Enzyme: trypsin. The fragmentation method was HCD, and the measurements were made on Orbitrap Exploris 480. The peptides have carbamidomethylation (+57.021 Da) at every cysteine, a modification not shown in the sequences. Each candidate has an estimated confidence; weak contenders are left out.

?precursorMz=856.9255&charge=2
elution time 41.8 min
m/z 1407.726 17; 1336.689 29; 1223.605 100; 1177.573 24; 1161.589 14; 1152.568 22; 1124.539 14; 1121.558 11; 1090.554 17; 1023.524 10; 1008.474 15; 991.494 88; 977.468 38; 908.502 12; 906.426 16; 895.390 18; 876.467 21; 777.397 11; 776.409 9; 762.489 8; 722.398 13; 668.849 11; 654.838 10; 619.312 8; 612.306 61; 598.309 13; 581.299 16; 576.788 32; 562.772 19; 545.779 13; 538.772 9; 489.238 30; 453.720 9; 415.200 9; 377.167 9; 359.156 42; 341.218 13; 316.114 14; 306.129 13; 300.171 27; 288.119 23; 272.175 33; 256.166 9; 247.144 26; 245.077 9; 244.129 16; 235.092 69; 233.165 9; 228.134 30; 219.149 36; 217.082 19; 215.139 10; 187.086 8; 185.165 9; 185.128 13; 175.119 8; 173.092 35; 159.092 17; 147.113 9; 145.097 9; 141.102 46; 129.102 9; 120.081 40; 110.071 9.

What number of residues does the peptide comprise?
The peptide has 16 residues.

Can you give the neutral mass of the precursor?
The neutral mass is 1711.836 Da, from (m/z − 1.00728) × 2.

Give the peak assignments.
235.092 y_2
306.129 y_3
377.167 y_4
247.144 b_2
722.398 b_6
908.502 b_8
1023.524 b_9
1152.568 b_10
576.788 b_10++
1223.605 b_11
612.306 b_11++
1336.689 b_12
668.849 b_12++
1407.726 b_13
217.082 y_2-H2O
288.119 y_3-H2O
359.156 y_4-H2O
219.149 a_2
145.097 internal AT-CO
173.092 internal AT
185.128 internal AI
244.129 internal AAT
245.077 internal DE
256.166 internal AIA
316.114 internal DEA
110.071 immonium H
120.081 immonium F

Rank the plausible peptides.
VFPIHQSVDEAIAATD, 0.99

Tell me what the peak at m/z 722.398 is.
The peak at m/z 722.398 comes from b_6, that is, the first 6 residues (VFPIHQ), charge 1+.